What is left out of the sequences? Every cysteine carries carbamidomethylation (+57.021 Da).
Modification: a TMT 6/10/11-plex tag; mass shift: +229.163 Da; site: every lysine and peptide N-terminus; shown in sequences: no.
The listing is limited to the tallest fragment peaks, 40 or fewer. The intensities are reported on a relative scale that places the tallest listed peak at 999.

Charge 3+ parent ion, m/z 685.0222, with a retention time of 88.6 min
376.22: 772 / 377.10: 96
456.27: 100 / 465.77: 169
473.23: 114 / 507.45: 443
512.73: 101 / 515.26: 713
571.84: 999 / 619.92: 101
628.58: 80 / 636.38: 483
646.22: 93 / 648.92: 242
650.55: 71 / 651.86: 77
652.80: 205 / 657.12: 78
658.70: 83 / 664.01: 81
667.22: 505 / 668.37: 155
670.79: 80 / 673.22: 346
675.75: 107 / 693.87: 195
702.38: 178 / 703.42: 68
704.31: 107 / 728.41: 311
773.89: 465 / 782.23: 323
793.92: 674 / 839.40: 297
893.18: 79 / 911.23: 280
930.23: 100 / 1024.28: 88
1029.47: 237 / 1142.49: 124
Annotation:
- y1, 376.22
- y1 13C, 377.10
- y5(2+), 456.27
- b6(2+), 465.77
- y6(2+), 512.73
- b7(2+), 515.26
- b8(2+), 571.84
- b9(2+), 636.38
- y3, 667.22
- y3 13C, 668.37
- b4, 673.22
- b10(2+), 693.87
- b11(2+), 773.89
- y4, 782.23
- b12(2+), 839.40
- y5-18, 893.18
- y5, 911.23
- b6, 930.23
- y6, 1024.28
- b7, 1029.47
- b8, 1142.49
ID: ICAVQEVIEDCMK
Confidence: 0.99
Alternatives: none
Modified residues: only the fixed ones | Elemental formula: C81[13C]8H151N19[15N]2O27S3 | Monoisotopic mass: 2052.0460 Da | Precursor error: -0.6 ppm | Share of listed intensity explained: 67% | Backbone bonds with an ion: 8 of 12 | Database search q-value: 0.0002 | Protein: BAG family molecular chaperone regulator 5 (Bag5, Q8CI32) | Organism: Mus musculus

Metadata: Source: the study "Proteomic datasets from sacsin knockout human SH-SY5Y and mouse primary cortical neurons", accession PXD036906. Sample origin: Mus musculus. Peptides were generated by digestion with trypsin. Fragmentation type: CID. Expect fragment mass errors of up to 0.5 m/z.